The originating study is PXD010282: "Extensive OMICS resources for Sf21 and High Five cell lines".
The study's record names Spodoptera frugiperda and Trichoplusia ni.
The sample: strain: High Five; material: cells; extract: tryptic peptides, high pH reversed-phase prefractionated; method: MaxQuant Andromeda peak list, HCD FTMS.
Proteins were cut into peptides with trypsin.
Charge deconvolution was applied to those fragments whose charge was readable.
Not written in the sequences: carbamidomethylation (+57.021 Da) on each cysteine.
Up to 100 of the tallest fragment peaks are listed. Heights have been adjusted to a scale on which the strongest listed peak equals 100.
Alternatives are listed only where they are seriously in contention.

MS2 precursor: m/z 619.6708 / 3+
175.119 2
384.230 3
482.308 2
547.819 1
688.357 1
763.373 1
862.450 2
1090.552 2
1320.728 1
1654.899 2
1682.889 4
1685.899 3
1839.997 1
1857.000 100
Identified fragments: y1+ +R = 175.119, y4+ +PPL = 482.308, y6++ +ER = 384.230, y9++ +VVE = 547.819, y11+ +PE = 1320.728, b7+ = 763.373, b8+ +V = 862.450, b10+ +VE = 1090.552, b12++ +ER = 688.357, b15+ +PPL = 1682.889, y14-NH3+ = 1685.899, a15+ = 1654.899, p+ = 1857.000
Best hit: GPPREPEVVEERPPLR
Chance of being right: 0.90
Monoisotopic mass: 1855.9904 Da; Explained intensity: 99%; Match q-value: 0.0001; Observed mass: 1855.991 Da